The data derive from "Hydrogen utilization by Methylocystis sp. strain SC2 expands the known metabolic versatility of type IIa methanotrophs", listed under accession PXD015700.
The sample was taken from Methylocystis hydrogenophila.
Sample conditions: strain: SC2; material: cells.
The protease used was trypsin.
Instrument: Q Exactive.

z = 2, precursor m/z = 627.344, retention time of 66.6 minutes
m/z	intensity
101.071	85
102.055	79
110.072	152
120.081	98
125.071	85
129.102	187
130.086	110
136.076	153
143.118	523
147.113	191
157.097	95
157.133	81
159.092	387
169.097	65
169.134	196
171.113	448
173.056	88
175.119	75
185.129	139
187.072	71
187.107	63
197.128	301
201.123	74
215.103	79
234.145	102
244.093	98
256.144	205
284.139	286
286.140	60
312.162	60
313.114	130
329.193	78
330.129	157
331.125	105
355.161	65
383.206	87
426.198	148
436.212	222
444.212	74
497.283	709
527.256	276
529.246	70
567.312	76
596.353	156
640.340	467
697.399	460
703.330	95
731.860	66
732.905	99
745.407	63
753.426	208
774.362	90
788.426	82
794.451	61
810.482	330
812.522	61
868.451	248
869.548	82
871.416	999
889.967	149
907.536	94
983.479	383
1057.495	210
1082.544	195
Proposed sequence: DGASLLTVPAPGR - 99%
Modifications: none; Matched intensity: 22%; Backbone bonds with an ion: 9 of 12; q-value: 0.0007; Neutral mass: 1252.673 Da; Stretches of unproven order: D1-G2, P9-A10, P11-G12
Marked peaks:
- b2, 173.056
- y1, 175.119
- b3, 244.093
- b4-H2O, 313.114
- y3, 329.193
- b4, 331.125
- y4-NH3, 383.206
- b5-H2O, 426.198
- b5, 444.212
- y5, 497.283
- y6, 596.353
- y7, 697.399
- y8, 810.482